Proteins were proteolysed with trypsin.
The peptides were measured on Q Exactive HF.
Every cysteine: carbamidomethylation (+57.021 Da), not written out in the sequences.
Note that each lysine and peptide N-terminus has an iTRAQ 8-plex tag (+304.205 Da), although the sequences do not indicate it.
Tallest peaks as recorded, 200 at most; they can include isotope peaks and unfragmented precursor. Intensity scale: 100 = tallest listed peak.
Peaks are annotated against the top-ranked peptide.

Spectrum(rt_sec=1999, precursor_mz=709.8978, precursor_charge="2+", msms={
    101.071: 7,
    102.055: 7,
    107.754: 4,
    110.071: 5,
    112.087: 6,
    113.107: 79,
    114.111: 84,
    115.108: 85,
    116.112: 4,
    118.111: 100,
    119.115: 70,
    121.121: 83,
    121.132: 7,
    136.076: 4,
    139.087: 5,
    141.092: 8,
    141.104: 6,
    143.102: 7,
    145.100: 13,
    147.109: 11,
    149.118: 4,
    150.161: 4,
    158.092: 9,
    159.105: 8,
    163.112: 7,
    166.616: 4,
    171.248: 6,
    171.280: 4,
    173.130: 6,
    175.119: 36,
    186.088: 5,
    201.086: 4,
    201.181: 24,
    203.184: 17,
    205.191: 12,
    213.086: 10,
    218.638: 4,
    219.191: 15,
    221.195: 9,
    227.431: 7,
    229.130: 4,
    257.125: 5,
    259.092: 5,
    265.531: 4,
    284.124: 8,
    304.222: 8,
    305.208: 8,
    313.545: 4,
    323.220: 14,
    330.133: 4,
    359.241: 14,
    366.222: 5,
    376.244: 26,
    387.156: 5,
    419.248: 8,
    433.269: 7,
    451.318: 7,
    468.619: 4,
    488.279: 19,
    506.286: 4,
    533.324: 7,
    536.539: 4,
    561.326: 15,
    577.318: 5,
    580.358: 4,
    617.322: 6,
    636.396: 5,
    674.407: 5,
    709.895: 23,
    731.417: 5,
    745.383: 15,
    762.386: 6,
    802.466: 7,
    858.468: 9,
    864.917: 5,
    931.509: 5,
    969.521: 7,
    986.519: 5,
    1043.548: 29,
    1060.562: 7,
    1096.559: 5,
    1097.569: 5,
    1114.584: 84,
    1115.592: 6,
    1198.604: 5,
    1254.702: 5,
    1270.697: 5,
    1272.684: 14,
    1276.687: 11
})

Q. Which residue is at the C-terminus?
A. Arginine, R.

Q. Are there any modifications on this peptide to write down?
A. No, nothing to report.

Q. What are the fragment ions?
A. y1 (175.119), y3 (359.241), y4 (488.279), y5 (617.322), y7 (745.383), y8 (858.468), y9 (986.519), y10 (1043.548), b1 (376.244), b2 (433.269), b3 (561.326), b4 (674.407), b5 (731.417), b6 (802.466), b7 (931.509), b8 (1060.562), y1-NH3 (158.092), y2-NH3 (229.130), a3 (533.324), p^2 (709.895), Imm-Q (101.071), Imm-E (102.055), Imm-R-NH3 (112.087), whole tag (305.208), tag reporter (113.107), tag reporter (114.111), tag reporter (115.108), tag reporter (116.112), tag reporter (118.111), tag reporter (119.115), tag reporter (121.121)

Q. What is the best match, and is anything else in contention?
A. AGQLGAEELAR
Probability correct: 0.99
Close rivals: n/a

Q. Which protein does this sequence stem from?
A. Tumor necrosis factor alpha-induced protein 8-like protein 1 (TNFAIP8L1, A0A452EAV1), residues 76 to 86.